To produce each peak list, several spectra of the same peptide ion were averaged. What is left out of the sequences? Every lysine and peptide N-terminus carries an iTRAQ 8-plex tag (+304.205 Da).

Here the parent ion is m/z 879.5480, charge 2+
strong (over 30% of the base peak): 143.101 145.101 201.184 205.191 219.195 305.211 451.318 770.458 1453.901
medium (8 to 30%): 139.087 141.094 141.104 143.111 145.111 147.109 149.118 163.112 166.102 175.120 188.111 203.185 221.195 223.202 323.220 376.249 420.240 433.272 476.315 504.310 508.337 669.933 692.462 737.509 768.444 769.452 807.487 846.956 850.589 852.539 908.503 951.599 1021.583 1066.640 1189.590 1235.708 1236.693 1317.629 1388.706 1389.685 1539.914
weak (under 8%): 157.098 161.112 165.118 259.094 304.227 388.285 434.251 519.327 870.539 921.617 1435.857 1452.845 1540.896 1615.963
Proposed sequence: KIAAEEGK
Confidence in the match: 90%
Alternatives: n/a
Share of listed intensity explained: 13% | Protein: Valine--tRNA ligase (valS, P07118) | Protein positions: 93-100 | Taxon: Escherichia coli
Interpreted peaks: 305.211 [tag ion], 451.318 [y1], 508.337 [y2], 737.509 [b1], 850.589 [b2], 870.539 [p-H2O++], 908.503 [y6], 921.617 [b3], 1021.583 [y7]

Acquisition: Species of origin: Escherichia coli. Which fragmentation method? HCD.